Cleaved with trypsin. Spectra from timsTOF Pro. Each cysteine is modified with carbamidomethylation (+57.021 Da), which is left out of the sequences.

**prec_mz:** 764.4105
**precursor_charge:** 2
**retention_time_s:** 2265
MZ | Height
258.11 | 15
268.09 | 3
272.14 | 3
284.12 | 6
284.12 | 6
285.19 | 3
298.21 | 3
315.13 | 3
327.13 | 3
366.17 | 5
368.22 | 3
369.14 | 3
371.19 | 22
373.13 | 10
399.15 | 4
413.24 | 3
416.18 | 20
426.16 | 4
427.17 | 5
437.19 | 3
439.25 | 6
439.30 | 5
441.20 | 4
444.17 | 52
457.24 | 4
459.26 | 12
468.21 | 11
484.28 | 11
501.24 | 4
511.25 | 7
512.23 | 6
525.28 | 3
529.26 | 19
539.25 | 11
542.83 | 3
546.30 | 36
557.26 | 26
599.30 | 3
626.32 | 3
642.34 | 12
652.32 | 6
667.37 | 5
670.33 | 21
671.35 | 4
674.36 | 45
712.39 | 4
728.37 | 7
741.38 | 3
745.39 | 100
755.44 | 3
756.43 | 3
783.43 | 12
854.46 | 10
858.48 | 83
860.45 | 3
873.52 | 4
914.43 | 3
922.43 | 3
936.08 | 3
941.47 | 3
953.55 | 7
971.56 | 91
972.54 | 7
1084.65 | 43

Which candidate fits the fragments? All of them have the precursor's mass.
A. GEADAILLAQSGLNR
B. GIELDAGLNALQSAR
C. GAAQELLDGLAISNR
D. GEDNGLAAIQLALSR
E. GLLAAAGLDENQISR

Final answer: A, GEADAILLAQSGLNR. Series b and y, matched ions: 15 for A, 2 for B, 0 for C, 0 for D and 0 for E.

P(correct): 0.99
Peak assignments: 745.39 [y7], 971.56 [y9], 858.48 [y8], 444.17 [b5], 674.36 [y6], 1084.65 [y10], 546.30 [y5], 557.26 [b6], 670.33 [b7], 416.18 [a5], 529.26 [a6], 258.11 [b3], 783.43 [b8], 642.34 [a7], 459.26 [y4], 539.25 [b6-H2O], 373.13 [b4], 854.46 [b9], 728.37 [y7-NH3], 953.55 [y9-H2O], 652.32 [b7-H2O], 426.16 [b5-H2O], 413.24 [DAIL internal], 542.83 [y10(2+)], 272.14 [y2-NH3]